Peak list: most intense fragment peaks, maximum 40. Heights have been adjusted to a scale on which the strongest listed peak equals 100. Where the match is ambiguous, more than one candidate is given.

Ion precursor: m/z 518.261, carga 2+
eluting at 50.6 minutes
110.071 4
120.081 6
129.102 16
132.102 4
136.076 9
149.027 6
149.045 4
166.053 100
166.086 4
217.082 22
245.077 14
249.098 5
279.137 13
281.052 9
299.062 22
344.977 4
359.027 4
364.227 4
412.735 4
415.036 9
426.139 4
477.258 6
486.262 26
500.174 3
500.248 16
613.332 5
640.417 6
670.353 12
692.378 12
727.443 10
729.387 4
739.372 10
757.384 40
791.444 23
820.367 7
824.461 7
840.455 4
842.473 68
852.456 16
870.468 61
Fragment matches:
y(1) +M[+15.9949]	166.053
y(2) +I	279.137
y(6)	692.378
y(7) +V	791.444
b(2) +DE	245.077
b(4) +VR	500.248
b(5) +L	613.332
b(6) +G	670.353
b(7) +S	757.384
b(8) +I	870.468
y(7)-CH4SO	727.443
b(7)-H2O	739.372
b(8)-H2O	852.456
a(2)	217.082
a(7)	729.387
a(8)	842.473
precursor-CH4SO(2+)	486.262
Best match: DEVRLGSIM[+15.9949] (prob. 0.99)
Modifications: oxidation on M9
Calculated mass: 1034.5066 Da
Bond coverage: 7 of 8
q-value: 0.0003
Protein: A disintegrin and metalloproteinase with thrombospondin motifs 2 (ADAMTS2, O95450)
Protein positions: 427-435

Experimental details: The sample is from Homo sapiens. Recorded for this sample: extract: HLA-I bound peptides (immunoprecipitation). Peptides analyzed as is, no protease digest. The measurements used Orbitrap Fusion Lumos as the mass spectrometer and HCD for fragmentation.